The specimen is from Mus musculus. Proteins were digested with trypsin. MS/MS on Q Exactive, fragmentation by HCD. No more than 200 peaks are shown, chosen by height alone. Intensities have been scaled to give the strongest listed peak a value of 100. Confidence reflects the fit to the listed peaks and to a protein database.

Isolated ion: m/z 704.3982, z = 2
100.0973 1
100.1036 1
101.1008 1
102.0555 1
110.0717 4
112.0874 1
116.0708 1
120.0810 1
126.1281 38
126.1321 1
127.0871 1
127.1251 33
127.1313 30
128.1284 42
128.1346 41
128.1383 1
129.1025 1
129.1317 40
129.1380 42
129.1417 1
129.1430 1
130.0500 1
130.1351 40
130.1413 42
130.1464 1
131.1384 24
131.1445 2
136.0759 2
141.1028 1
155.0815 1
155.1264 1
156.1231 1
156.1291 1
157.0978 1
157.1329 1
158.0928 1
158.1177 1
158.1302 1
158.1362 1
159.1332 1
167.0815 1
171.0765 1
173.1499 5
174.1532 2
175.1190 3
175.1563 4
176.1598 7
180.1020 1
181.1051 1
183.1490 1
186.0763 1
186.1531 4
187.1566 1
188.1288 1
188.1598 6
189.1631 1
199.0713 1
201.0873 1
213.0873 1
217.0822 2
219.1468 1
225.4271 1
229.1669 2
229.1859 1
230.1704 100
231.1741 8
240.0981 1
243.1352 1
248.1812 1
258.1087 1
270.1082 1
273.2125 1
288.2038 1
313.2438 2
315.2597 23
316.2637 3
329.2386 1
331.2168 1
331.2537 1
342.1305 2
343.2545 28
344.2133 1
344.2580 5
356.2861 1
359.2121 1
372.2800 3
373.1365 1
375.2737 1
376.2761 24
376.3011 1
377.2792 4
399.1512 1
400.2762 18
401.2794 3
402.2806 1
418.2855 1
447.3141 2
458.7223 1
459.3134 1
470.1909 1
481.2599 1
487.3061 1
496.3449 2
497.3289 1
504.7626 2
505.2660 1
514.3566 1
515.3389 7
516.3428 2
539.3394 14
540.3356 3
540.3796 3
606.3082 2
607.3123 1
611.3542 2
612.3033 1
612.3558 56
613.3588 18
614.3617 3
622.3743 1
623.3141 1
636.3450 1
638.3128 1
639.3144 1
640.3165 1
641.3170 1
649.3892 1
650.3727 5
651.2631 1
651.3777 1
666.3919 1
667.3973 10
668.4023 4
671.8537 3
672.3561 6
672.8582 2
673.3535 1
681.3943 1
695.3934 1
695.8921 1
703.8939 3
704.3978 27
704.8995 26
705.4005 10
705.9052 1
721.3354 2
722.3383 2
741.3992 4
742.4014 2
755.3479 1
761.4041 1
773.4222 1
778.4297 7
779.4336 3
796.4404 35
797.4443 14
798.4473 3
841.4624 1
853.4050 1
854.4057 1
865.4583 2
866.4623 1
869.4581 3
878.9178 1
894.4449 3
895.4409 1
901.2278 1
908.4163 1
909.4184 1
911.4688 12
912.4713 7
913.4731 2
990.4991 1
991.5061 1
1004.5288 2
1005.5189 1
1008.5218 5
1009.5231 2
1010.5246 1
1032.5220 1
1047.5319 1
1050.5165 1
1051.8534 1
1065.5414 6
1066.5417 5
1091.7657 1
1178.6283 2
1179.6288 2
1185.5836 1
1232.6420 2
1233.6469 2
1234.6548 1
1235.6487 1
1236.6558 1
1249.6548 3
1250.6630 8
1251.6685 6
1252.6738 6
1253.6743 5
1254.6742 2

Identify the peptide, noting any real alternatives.
(tmt)-LGPN(deam)EQYK(tmt) - very strong

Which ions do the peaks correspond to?
102.06,imm(E)
126.13,reporter
126.13,reporter
127.09,GP-CO internal
127.13,reporter
127.13,reporter
128.13,reporter
128.13,reporter
128.14,reporter
129.13,reporter
129.14,reporter
129.14,reporter
129.14,reporter
130.14,reporter
130.14,reporter
130.15,reporter
131.14,reporter
131.14,reporter
136.08,imm(Y)
155.08,GP internal
213.09,PN(deam) internal
230.17,cleaved tag
231.17,cleaved tag+i
240.10,EQ-H2O internal
258.11,EQ internal
270.11,GPN(deam) internal
315.26,a(1)
316.26,a(1)+i
342.13,PN(deam)E internal
343.25,b(1)
344.26,b(1)+i
372.28,a(2)
373.14,N(deam)EQ internal
376.28,y(1)
377.28,y(1)+i
399.15,GPN(deam)E internal
400.28,b(2)
401.28,b(2)+i
402.28,b(2)+2i
470.19,PN(deam)EQ internal
497.33,b(3)
504.76,y(6)²⁺
505.27,y(6)²⁺+i
539.34,y(2)
612.36,b(4)
613.36,b(4)+i
614.36,b(4)+2i
649.39,y(3)-H2O
650.37,y(3)-NH3
651.38,y(3)-NH3+i
667.40,y(3)
668.40,y(3)+i
695.39,precursor-H2O²⁺
695.89,precursor-NH3²⁺
704.40,precursor²⁺
704.90,precursor²⁺+i
705.40,precursor²⁺+2i
705.91,precursor²⁺+3i
741.40,b(5)
742.40,b(5)+i
778.43,y(4)-H2O
779.43,y(4)-H2O+i
796.44,y(4)
797.44,y(4)+i
798.45,y(4)+2i
841.46,a(6)
869.46,b(6)
894.44,y(5)-NH3
895.44,y(5)-NH3+i
911.47,y(5)
912.47,y(5)+i
913.47,y(5)+2i
1004.53,a(7)
1008.52,y(6)
1009.52,y(6)+i
1010.52,y(6)+2i
1032.52,b(7)
1047.53,y(7)-H2O
1065.54,y(7)
1066.54,y(7)+i

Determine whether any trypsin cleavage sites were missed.
No.

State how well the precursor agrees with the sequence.
The error is +0.5 ppm relative to the theoretical m/z of 704.3978.

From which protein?
Cytochrome c oxidase subunit NDUFA4 (Ndufa4, Q62425), residues 57 to 64.